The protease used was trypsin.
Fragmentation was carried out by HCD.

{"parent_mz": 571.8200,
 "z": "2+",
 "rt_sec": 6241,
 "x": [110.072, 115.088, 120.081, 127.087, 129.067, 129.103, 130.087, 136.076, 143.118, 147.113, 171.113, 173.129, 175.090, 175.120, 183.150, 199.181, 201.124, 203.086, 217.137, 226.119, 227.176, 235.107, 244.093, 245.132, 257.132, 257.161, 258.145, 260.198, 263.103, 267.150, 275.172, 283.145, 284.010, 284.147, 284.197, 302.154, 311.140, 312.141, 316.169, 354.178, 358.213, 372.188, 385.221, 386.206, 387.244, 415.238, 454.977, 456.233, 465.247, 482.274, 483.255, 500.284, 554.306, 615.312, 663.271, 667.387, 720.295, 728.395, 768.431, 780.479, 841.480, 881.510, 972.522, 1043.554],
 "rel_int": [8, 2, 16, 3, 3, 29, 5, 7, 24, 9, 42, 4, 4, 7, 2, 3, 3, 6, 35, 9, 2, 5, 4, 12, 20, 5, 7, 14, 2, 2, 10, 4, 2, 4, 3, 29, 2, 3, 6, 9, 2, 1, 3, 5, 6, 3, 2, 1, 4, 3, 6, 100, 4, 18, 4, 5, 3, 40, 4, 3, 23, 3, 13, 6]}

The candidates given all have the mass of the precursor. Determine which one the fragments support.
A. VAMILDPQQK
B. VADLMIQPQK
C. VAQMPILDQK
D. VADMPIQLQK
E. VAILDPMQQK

Choose A, VAMILDPQQK.

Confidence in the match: 90%
Ion assignments: y1 = 147.113; y2 = 275.172; y4 = 500.284; y5 = 615.312; y6 = 728.395; y7 = 841.480; y8 = 972.522; y9 = 1043.554; b2 = 171.113; b3 = 302.154; b4 = 415.238; y1-H2O = 129.103; y1-NH3 = 130.087; y2-H2O = 257.161; y2-NH3 = 258.145; y3-H2O = 385.221; y3-NH3 = 386.206; y4-H2O = 482.274; y4-NH3 = 483.255; b3-H2O = 284.147; a2 = 143.118; a4 = 387.244; int AM-CO = 175.090; int IL-CO = 199.181; int AM = 203.086; int MI-CO = 217.137; int PQ = 226.119; int IL = 227.176; int MI = 245.132; int AMI = 316.169; int PQQ = 354.178